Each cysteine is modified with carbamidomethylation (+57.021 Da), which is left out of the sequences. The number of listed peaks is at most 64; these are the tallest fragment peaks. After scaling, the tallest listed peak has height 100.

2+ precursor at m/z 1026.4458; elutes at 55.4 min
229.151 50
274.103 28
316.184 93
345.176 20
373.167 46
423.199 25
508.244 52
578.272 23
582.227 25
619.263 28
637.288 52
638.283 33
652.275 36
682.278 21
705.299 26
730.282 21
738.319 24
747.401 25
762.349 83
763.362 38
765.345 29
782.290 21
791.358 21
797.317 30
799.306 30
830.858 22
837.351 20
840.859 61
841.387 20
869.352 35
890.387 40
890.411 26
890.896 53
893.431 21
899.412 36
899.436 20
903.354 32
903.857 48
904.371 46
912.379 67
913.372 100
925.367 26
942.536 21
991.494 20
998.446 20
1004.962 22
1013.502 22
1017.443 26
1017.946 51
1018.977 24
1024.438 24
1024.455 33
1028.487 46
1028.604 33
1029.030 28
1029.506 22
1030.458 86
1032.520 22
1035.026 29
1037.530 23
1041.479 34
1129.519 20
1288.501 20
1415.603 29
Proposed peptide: SGEVYTCQVEHPSMMSPL (confidence 99%)
Mods: only the fixed ones | Chemical formula: C86H134N22O30S3 | Calculated monoisotopic mass: 2050.8798 Da | Precursor error: -1.4 ppm | Bonds covered: 11 of 17 | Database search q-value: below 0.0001 | Protein match: HLA class II histocompatibility antigen, DR beta 4 chain (HLA-DRB4, P13762) | Location: 196-213 | Protein's organism: Homo sapiens | Cleavage: one end was not made by the enzyme | Residues whose order the peaks leave open: S1-E3, Y5-T6, P12-S13, P17-L18
Annotation: [(229.151, "y2"), (274.103, "b3"), (316.184, "y3"), (345.176, "a4"), (373.167, "b4"), (578.272, "y5"), (619.263, "b6-H2O"), (637.288, "b6"), (762.349, "y7"), (797.317, "b7"), (899.412, "y8"), (903.354, "b16-H2O++"), (903.857, "b16-NH3++"), (912.379, "b16++"), (925.367, "b8"), (1017.443, "p-H2O++"), (1017.946, "p-NH3++"), (1024.438, "b9"), (1415.603, "y12")]

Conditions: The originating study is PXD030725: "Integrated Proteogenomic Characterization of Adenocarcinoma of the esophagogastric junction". Taxon: Homo sapiens. Tissue ground under liquid nitrogen, lysed, TCA precipitated, trypsin digested; phosphopeptides enriched by IMAC; nanoElute reversed-phase gradient, timsTOF Pro in PASEF mode. Sample conditions: material: esophagogastric junction tissue. Protease used: trypsin.